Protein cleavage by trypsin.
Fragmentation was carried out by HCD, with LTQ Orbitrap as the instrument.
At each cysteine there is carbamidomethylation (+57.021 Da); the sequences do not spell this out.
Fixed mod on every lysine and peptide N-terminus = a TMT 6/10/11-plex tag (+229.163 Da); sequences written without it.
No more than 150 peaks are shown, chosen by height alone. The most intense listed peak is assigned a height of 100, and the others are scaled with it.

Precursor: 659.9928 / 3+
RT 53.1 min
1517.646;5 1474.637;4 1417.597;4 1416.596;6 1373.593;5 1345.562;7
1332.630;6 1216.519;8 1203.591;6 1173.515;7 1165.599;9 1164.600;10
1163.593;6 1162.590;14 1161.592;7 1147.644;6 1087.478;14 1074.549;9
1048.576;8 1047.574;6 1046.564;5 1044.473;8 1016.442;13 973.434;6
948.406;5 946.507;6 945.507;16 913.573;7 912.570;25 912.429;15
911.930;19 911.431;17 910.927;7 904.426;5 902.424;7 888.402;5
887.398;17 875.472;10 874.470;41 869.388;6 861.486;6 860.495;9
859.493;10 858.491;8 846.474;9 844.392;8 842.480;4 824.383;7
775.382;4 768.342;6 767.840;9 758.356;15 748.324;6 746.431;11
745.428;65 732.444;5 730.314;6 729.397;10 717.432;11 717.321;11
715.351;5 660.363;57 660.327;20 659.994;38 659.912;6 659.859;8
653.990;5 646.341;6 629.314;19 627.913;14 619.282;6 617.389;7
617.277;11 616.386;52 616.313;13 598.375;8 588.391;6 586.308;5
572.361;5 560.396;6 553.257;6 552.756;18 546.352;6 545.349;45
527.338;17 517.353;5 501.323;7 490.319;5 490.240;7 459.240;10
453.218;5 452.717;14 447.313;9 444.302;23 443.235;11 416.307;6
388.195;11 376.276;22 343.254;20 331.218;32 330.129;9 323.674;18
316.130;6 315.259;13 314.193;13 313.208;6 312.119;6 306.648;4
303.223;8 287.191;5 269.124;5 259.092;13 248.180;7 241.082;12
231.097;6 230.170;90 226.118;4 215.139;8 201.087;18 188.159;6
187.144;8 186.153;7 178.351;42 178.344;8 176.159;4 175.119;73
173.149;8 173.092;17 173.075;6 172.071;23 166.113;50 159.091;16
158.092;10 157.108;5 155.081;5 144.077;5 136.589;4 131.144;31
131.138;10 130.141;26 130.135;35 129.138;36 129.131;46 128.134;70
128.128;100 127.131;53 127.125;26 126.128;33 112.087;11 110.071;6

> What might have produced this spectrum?
TLTAEEAEEEWERR
How sure: very high
Next best: none

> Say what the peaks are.
175.12 y1, 166.11 y2 2+, 646.34 y4, 323.67 y4 2+, 775.38 y5, 388.20 y5 2+, 904.43 y6, 452.72 y6 2+, 552.76 y8 2+, 617.28 y9 2+, 717.32 y11 2+, 767.84 y12 2+, 824.38 y13 2+, 331.22 b1, 444.30 b2, 545.35 b3, 616.39 b4, 745.43 b5, 874.47 b6, 945.51 b7, 1074.55 b8, 1203.59 b9, 1332.63 b10, 902.42 b13 2+, 157.11 y1-H2O, 158.09 y1-NH3, 313.21 y2-H2O, 314.19 y2-NH3, 443.24 y3-NH3, 629.31 y4-NH3, 758.36 y5-NH3, 887.40 y6-NH3, 1016.44 y7-NH3, 1087.48 y8-NH3, 1216.52 y9-NH3, 1345.56 y10-NH3, 1416.60 y11-NH3, 1517.65 y12-NH3, 527.34 b3-H2O, 598.38 b4-H2O, 303.22 a1, 416.31 a2, 517.35 a3, 588.39 a4, 717.43 a5, 846.47 a6, 653.99 parent-H2O 3+, 659.99 parent 3+, 155.08 int TA-H2O, 173.09 int TA, 187.14 int LT-CO, 201.09 int AE, 215.14 int LT, 231.10 int EE-CO, 241.08 int EE-H2O, 259.09 int EE, 312.12 int AEE-H2O, 316.13 int EW, 330.13 int AEE, 112.09 Imm-R-NH3, 159.09 Imm-W, 230.17 cleaved tag, 126.13 tag reporter, 127.13 tag reporter, 127.13 tag reporter, 128.13 tag reporter, 128.13 tag reporter, 129.13 tag reporter, 129.14 tag reporter, 130.14 tag reporter, 130.14 tag reporter, 131.14 tag reporter, 131.14 tag reporter, 453.22 y6 2+ M+1, 546.35 b3 M+1, 553.26 y8 2+ M+1, 617.39 b4 M+1, 660.33 parent 3+ M+1, 746.43 b5 M+1, 768.34 y12 2+ M+1, 875.47 b6 M+1, 888.40 y6-NH3 M+1, 946.51 b7 M+1, 1417.60 y11-NH3 M+1

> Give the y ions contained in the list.
y1, y2, y4, y5, y6, y8, y9, y11, y12 and y13.